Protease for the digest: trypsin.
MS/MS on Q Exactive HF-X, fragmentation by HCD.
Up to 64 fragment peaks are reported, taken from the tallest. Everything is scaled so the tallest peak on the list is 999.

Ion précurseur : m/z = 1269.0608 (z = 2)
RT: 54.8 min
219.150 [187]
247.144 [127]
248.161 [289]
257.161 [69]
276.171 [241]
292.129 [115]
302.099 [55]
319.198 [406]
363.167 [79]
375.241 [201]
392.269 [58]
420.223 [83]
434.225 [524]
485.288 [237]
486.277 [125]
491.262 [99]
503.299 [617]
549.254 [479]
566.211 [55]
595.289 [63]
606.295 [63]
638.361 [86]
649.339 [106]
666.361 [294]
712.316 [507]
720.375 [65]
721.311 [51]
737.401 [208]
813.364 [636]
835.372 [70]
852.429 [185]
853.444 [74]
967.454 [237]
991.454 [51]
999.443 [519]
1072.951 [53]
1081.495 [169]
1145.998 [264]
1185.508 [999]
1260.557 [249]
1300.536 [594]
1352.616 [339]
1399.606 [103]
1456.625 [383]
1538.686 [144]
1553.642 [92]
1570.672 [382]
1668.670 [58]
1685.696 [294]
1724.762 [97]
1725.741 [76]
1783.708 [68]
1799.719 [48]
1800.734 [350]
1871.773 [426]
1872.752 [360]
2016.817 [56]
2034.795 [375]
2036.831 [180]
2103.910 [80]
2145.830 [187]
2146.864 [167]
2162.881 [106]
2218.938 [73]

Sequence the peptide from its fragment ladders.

The precursor ion at m/z 1269.0608 carries charge 2+, so its neutral mass is 2536.107 Da.

From the C-terminus, the y series, with water plus one proton (19.018) as its origin:
y2 248.161: +229.143 = a gap consistent with K + T
y3 319.198: +71.037 = A
y4 434.225: +115.027 = D
y5 549.254: +115.029 = D
y6 712.316: +163.062 = Y
y7 813.364: +101.048 = T
y8 999.443: +186.079 = W
y ion 1185.508: +186.065 = a gap consistent with W, or A + D, or E + G
y ion 1300.536: +115.028 = D
y ion 1399.606: +99.070 = V
y ion 1456.625: +57.019 = G
y ion 1570.672: +114.047 = N
y ion 1685.696: +115.024 = D
y ion 1800.734: +115.038 = possibly D
y ion 1871.773: +71.039 = A
y ion 2162.881: +291.108 = a gap consistent with Q + Y
Gap from the last y ion to MH+: 374.23 = an open gap

Beginning at a proton (1.007), read the b ions from the N-terminus:
b2 247.144: +246.137 = a gap consistent with F + V
b3 375.241: +128.097 = K
b4 503.299: +128.058 = Q
b5 666.361: +163.062 = Y
b6 737.401: +71.040 = A
b7 852.429: +115.028 = possibly D
b8 967.454: +115.025 = D
b9 1081.495: +114.041 = N
b ion 1352.616: +271.121 = a gap consistent with D + R
b ion 1538.686: +186.070 = a gap consistent with W, or A + D, or E + G
b ion 1724.762: +186.076 = W
b ion 2103.910: +379.148 = an open gap
b ion 2218.938: +115.028 = D
MH+ minus water minus the last b ion: 300.17 = an open gap

The steps fix [gap 246.137]KQYA[gap 115.028]DNGVD[gap 186.070]WTYDDA[gap 229.143], where a mass stands for residues that they leave open.

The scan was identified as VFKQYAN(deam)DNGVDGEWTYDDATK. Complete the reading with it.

- VF: calculated 246.137, observed 246.137
- N(deam): calculated 115.027, observed 115.028
- GE: calculated 186.064, observed 186.070
- TK: calculated 229.143, observed 229.143
Whole peptide: calculated 2536.103 Da, measured 2536.107.

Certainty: secure
Identified fragments: 219.150 a2, 247.144 b2, 248.161 y2, 257.161 int(KQ), 276.171 int(FK), 292.129 int(QY), 302.099 int(AN(deam)D), 319.198 y3, 363.167 int(QYA), 375.241 b3, 420.223 int(KQY), 434.225 y4, 485.288 b4-H2O, 486.277 b4-NH3, 491.262 int(KQYA), 503.299 b4, 549.254 y5, 649.339 b5-NH3, 666.361 b5, 712.316 y6, 720.375 b6-NH3, 737.401 b6, 813.364 y7, 852.429 b7, 967.454 b8, 999.443 y8, 1081.495 b9, 1145.998 y20++, 1185.508 y10, 1260.557 p-NH3++, 1300.536 y11, 1352.616 b12, 1399.606 y12, 1456.625 y13, 1538.686 b14, 1553.642 y14-NH3, 1570.672 y14, 1668.670 y15-NH3, 1685.696 y15, 1724.762 b15, 1783.708 y16-NH3, 1800.734 y16, 1871.773 y17, 2016.817 y18-H2O, 2103.910 b18, 2162.881 y19, 2218.938 b19